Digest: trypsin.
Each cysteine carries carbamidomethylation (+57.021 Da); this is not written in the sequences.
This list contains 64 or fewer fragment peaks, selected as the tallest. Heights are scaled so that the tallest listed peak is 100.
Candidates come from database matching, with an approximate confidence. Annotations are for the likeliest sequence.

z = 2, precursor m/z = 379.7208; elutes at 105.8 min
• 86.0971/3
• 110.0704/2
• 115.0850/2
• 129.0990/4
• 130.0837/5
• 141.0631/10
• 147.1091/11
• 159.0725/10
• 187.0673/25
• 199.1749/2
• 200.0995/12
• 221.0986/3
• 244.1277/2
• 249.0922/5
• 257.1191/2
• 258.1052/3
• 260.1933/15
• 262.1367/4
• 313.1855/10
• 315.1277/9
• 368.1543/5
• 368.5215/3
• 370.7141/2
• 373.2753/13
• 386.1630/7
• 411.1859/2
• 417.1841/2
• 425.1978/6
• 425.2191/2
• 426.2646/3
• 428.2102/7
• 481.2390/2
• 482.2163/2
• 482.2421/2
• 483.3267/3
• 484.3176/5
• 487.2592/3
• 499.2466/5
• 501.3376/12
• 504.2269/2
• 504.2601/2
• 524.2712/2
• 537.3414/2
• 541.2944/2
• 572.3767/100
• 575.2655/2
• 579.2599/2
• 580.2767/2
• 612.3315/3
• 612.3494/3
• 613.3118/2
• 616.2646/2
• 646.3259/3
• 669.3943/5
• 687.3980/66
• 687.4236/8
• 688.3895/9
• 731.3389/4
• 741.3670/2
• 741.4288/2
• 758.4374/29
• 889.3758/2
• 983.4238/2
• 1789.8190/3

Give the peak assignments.
* 147.1091 = y1
* 260.1933 = y2
* 373.2753 = y3
* 501.3376 = y4
* 572.3767 = y5
* 687.3980 = y6
* 187.0673 = b2
* 258.1052 = b3
* 386.1630 = b4
* 499.2466 = b5
* 612.3315 = b6
* 130.0837 = y1-NH3
* 483.3267 = y4-H2O
* 484.3176 = y4-NH3
* 669.3943 = y6-H2O
* 368.1543 = b4-H2O
* 481.2390 = b5-H2O
* 482.2163 = b5-NH3
* 159.0725 = a2
* 370.7141 = prec-H2O²⁺
* 758.4374 = prec
* 200.0995 = AQ internal
* 313.1855 = AQI internal
* 315.1277 = DAQ internal
* 426.2646 = AQIL internal
* 428.2102 = DAQI internal
* 86.0971 = Imm-L/I

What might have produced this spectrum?
ADAQILK (0.99)

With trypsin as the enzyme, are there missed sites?
Zero.

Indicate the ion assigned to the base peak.
m/z: 572.3767 | Ion: y5 | Description: the last 5 residues (AQILK), charge 1+

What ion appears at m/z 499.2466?
The signal at m/z 499.2466 corresponds to b5, namely the first 5 residues (ADAQI), charge 1+.